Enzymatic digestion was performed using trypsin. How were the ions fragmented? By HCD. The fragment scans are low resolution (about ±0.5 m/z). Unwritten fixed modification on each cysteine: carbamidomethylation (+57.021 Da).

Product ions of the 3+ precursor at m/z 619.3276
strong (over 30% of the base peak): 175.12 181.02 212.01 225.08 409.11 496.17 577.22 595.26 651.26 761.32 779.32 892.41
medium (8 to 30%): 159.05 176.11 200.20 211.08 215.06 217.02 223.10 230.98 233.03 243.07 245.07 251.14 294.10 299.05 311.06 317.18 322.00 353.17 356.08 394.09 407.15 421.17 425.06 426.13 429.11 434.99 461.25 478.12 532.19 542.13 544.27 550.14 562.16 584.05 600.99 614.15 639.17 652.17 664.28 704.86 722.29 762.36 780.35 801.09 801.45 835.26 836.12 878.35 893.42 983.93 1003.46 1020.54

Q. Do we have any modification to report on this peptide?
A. Yes. Modification(s): carbamylation on the N-terminus.

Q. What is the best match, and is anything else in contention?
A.
1. (+43.01)-HLDSVLQQLQTEVFR	fairly high, 90%

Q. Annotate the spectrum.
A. 175.12 is y1; 181.02 is b1; 211.08 is y3²⁺; 294.10 is b2; 322.00 is y2; 409.11 is b3; 421.17 is y3; 478.12 is b4-H2O; 496.17 is b4; 532.19 is y4-H2O; 550.14 is y4; 577.22 is b5-H2O; 595.26 is b5; 651.26 is y5; 652.17 is y5 M+1; 761.32 is y6-H2O; 779.32 is y6; 780.35 is y6 M+1; 892.41 is y7; 893.42 is y7 M+1; 1003.46 is y8-NH3; 1020.54 is y8

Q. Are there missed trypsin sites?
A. No missed cleavages.